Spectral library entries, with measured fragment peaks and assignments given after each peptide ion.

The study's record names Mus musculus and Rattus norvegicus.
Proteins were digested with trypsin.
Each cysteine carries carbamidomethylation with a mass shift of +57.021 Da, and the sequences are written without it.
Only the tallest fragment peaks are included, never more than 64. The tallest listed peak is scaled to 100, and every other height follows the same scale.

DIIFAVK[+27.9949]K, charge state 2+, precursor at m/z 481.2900
101.07 5
102.06 3
110.07 8
112.08 8
115.09 2
119.08 7
120.08 18 immonium F
129.07 2
129.10 13 y1-H2O
130.09 8 y1-NH3
136.08 5
141.10 4
147.11 9 y1
156.10 5
169.13 3
171.11 4 AV internal
175.12 2
183.11 4
185.16 2
186.12 2
197.13 2
199.18 2
201.12 100 a2
210.02 5
217.08 3
219.11 5 FA internal
229.12 32 b2
230.11 3
233.16 8 IF-CO internal
240.20 2
245.08 2
256.17 7 VK[+27.9949] internal
261.16 5 IF internal
285.13 3
285.19 3 y2-H2O
294.18 3
302.41 2
303.20 32 y2
317.22 3
318.18 4 FAV internal
327.20 5 AVK[+27.9949] internal
332.19 8 IFA internal
335.21 3
342.20 4 b3
369.19 7
384.20 4
387.19 4
402.27 16 y3
431.26 2 IFAV internal
441.25 4
443.22 2
450.22 2
461.23 2
473.31 27 y4
474.27 4 FAVK[+27.9949] internal
560.30 2
578.30 6
620.37 44 y5
677.38 6
733.46 27 y6
767.38 2
853.22 2
864.45 3
969.51 2
Reliability: high, 90%